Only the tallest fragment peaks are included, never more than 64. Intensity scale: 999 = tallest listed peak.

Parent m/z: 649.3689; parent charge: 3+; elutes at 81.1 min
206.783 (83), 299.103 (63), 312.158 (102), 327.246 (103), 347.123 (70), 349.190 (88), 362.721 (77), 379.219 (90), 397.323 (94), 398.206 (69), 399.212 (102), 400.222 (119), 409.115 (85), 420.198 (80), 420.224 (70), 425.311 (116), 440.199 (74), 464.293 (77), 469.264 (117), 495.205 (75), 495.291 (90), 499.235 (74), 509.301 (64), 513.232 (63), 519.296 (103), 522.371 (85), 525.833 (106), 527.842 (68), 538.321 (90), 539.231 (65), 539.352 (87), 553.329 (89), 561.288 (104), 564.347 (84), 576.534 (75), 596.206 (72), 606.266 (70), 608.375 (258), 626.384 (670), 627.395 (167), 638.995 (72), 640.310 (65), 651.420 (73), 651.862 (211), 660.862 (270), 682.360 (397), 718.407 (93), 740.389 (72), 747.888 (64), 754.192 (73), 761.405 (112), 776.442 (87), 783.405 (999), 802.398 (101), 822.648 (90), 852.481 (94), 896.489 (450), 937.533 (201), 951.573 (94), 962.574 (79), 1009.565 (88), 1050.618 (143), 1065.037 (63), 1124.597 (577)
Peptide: LLVVSNPVDILTYVAW[Oxidation]K (0.35); or LIVVSNPVDILTYVAW[Oxidation]K (0.35); or anything else (0.30)
I/L variants: identical fragment masses.
Peaks accounted for, taking the likeliest candidate:
349.190 → y2
420.224 → y3
519.296 → y4
682.360 → y5
783.405 → y6
896.489 → y7
1009.565 → y8
1124.597 → y9
660.862 → y11^2+
761.405 → y13^2+
425.311 → b4
626.384 → b6
937.533 → b9
1050.618 → b10
651.862 → y11-H2O^2+
608.375 → b6-H2O
312.158 → int(PVD)
398.206 → int(VSNP)
400.222 → int(VVSN)
538.321 → int(PVDIL)

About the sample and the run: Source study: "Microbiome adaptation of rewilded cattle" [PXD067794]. Taxon: Bos taurus. Conditions of this sample: material: feces; setting: rewilded free-ranging herd, forest and coastal foraging; extract: microbial cell protein, in-gel tryptic digest. The protease used was trypsin. The mass spectrometer used for acquisition was timsTOF Pro.